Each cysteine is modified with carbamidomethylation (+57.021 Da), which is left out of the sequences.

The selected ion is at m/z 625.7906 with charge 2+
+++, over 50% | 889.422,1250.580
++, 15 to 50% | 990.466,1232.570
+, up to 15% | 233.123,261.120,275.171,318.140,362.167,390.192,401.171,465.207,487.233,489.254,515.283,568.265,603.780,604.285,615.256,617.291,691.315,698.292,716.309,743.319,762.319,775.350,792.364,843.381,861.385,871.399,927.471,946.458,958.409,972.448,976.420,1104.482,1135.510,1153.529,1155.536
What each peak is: 233.123 a2 | 261.120 b2 | 275.171 y2 | 362.167 b3 | 390.192 y3 | 487.233 y9-NH3++ | 489.254 y4 | 568.265 y10-H2O++ | 604.285 y5 | 615.256 PTSDVD internal | 617.291 prec-NH3++ | 691.315 y6 | 762.319 b7 | 775.350 y7-NH3 | 792.364 y7 | 843.381 b8-H2O | 861.385 b8 | 871.399 y8-H2O | 889.422 y8 | 958.409 b9-H2O | 972.448 y9-H2O | 976.420 b9 | 990.466 y9 | 1104.482 b10 | 1135.510 y10-H2O | 1153.529 y10 | 1250.580 prec
Suggested sequence: PYTPTSDVDQK (confidence 0.99)
Molecular formula: C54H83N13O21
Calculated mass: 1249.5826 Da
Precursor mass error: -12.8 ppm
Backbone bonds with an ion: 10 of 10
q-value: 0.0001
From protein: NADH-cytochrome b5 reductase (PDIGIT_LOCUS12754, A0A9W4UMU0)
Residues: 143-153
Taxon: Periconia digitata
Precursor neutral mass: 1249.567 Da

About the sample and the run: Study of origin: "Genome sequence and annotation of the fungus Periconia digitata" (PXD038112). This one is from Periconia digitata. Sample conditions: strain: Y3 (CNCM I-4278); material: mycelium. The protease here was trypsin. Instrument used: timsTOF Pro.